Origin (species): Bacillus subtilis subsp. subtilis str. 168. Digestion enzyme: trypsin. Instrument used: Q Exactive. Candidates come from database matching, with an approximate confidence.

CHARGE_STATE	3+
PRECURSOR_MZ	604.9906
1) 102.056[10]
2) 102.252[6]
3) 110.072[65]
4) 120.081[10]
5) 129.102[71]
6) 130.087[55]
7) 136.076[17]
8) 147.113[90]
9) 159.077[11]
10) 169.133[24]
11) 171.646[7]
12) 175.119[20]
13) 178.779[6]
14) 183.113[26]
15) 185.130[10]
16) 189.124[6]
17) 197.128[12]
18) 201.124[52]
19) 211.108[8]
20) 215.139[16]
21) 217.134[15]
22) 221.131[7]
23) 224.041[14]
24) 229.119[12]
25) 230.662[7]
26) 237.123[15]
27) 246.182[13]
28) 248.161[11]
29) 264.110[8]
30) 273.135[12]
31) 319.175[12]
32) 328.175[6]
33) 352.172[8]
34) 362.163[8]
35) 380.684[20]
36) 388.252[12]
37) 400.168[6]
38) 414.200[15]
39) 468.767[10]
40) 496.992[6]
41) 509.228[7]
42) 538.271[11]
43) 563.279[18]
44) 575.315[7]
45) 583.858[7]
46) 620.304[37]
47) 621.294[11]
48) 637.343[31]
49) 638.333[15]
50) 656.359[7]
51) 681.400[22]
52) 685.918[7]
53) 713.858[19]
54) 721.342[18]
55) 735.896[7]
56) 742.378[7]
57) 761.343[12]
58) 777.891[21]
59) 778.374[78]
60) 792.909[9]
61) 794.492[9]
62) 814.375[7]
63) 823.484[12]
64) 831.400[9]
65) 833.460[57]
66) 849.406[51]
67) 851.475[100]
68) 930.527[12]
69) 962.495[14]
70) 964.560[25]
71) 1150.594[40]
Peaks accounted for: y1 +K 147.113 | y2 +T 248.161 | y5 +SNN 563.279 | y6 +G 620.304 | y7 +T 721.342 | y8 +G 778.374 | y9 +A 849.406 | y10 +I 962.495 | b2 +EV 229.119 | b8 851.475 | b9 +I 964.560 | y1-H2O 129.102 | y1-NH3 130.087 | y5-H2O 2+ 273.135 | y7-H2O 2+ 352.172 | y8-NH3 761.343 | y8-H2O 2+ 380.684 | y9-H2O 831.400 | b2-H2O 211.108 | b5-H2O 538.271 | b6-H2O 637.343 | b6-NH3 638.333 | b6-H2O 2+ 319.175 | b8-H2O 833.460 | a1 102.056 | a2 201.124 | a8 823.484 | int. GT 159.077 | int. VP-CO 169.133 | int. IA 185.130 | int. VP 197.128 | int. NGR 328.175
Interpretation: EVNGRVPVIAGTGSNNTK (prob. 99%)
Modifications: none; Chemical formula: C75H129N25O27; Theoretical neutral mass: 1811.9490 Da; Error: +0.5 ppm; Bonds covered: 9 of 17; Protein match: 4-hydroxy-tetrahydrodipicolinate synthase (dapA, Q04796)